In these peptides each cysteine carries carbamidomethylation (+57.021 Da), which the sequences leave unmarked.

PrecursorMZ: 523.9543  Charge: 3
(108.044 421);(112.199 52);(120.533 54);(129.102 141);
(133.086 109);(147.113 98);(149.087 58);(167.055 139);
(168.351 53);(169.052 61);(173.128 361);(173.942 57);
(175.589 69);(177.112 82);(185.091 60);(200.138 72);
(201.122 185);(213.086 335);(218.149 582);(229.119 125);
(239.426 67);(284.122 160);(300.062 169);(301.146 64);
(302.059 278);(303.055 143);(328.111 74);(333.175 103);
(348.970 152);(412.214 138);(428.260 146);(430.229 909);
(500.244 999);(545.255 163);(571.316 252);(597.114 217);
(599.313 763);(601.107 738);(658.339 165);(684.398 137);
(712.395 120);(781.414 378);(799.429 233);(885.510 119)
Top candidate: [+27.9949]-SLRDVISLLDPDAK
Confidence: favoured
Other possibilities: S[+27.9949]LRDVISLLDPDAK, outside chance
Organism: Pseudomonas aeruginosa
Annotation, assuming the first: 500.244 [b4], 430.229 [y4], 599.313 [b5], 218.149 [y2], 781.414 [b7-H2O], 213.086 [int(DP)], 571.316 [a5], 799.429 [b7], 201.122 [a2], 658.339 [y6], 545.255 [y5], 284.122 [int(PDA)], 129.102 [y1-H2O], 412.214 [y4-H2O], 684.398 [a6], 229.119 [b2], 712.395 [b6], 333.175 [y3], 147.113 [y1], 328.111 [int(DPD)], 200.138 [y2-H2O], 185.091 [int(DP-CO)]

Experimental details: Material from Pseudomonas aeruginosa PAO1 was analysed. Phosphorylation sites of chromosomally His-tagged MvaU were determined in Pseudomonas aeruginosa MPAO1 overexpressing components of the KKP prophage module. The question is how the kinases PfkA and PfkB and the phosphatase PfpC change MvaU phosphorylation. The sample: strain: MPAO1 mvaU-His; material: purified MvaU-His protein (gel band). Digestion of the proteins employed trypsin. The mass spectrometer used for acquisition was Q Exactive.